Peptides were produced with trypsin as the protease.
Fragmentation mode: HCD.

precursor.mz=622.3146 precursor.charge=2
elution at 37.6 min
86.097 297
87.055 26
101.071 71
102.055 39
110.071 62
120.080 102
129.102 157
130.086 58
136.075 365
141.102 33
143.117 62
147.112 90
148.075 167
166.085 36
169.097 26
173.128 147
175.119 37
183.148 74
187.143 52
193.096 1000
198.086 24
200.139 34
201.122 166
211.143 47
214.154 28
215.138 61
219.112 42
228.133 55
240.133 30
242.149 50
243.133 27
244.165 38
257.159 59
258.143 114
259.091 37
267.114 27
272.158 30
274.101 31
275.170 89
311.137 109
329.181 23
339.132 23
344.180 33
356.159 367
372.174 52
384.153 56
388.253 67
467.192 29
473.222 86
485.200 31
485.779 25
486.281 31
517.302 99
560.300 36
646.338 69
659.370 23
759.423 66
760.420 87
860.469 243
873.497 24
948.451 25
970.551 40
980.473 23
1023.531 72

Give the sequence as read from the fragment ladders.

Neutral mass 1242.615 Da (precursor m/z 622.3146, 2+).

Starting from water plus a proton (19.018), the y series reads from the C-terminus:
y1 147.112: +128.094 = K
y2 275.170: +128.058 = Q
y3 388.253: +113.083 = L/I
y5 646.338: +258.085 = a mass that would fit E + E
y6 759.423: +113.085 = L/I
y7 860.469: +101.046 = T
y8 1023.531: +163.062 = Y
End of the y ladder to MH+: 220.09 = Y with the terminal +57.02

b ions in order from the N-terminus, measured from a proton (1.007):
b? 384.153: +383.146 = an unresolved gap
b? 485.200: +101.047 = T

The steps fix [Carbamidomethyl]-YYTL[258.085]LQK, where a mass stands for residues that they leave open. L = Leu or Ile.

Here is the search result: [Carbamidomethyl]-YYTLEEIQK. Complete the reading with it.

258.085 Da is EE, whose residues add up to 258.085.
The whole peptide comes to 1242.613 Da, against 1242.615 measured.

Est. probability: 0.85
Annotated peaks:
a1: 193.096
a2: 356.159
immonium Y: 136.075
immonium L/I: 86.097
y7: 860.469
y1-18: 129.102
y2-17: 258.143
y1: 147.112
y2: 275.170
int(TLEE): 473.222
y8: 1023.531
immonium Q: 101.071
y5: 646.338
y3: 388.253
y6: 759.423
int(TL): 215.138
y2-18: 257.159
y1-17: 130.086
b2: 384.153
int(LEE): 372.174
int(TL-28): 187.143
int(IQ): 242.149
immonium E: 102.055
int(EE): 259.091
int(TLE): 344.180
b3: 485.200
b3-18: 467.192
int(IQ-28): 214.154
int(LE): 243.133